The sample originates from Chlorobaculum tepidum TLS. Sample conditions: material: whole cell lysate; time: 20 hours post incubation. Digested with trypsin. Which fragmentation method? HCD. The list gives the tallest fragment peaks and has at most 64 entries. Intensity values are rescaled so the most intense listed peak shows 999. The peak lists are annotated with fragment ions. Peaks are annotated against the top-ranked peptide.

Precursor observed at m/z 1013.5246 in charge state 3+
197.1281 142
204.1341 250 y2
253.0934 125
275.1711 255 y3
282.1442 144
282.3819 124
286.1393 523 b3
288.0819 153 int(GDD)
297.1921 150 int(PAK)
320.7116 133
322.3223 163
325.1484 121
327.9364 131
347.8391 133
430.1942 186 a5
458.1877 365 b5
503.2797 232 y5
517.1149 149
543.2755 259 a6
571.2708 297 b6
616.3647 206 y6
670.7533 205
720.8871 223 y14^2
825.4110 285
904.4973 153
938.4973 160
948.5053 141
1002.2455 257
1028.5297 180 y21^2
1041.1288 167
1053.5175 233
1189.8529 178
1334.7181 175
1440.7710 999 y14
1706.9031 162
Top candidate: IGDDGLIEAVATGGESIPAKAEDNVIDLAGK
Confidence: 0.90
Explained intensity: 55%; Organism: Chlorobaculum tepidum; Residues whose order the peaks leave open: I1-D3, D4-G5, I7-V10, A11-I17, P18-V25, D27-L28, G30-K31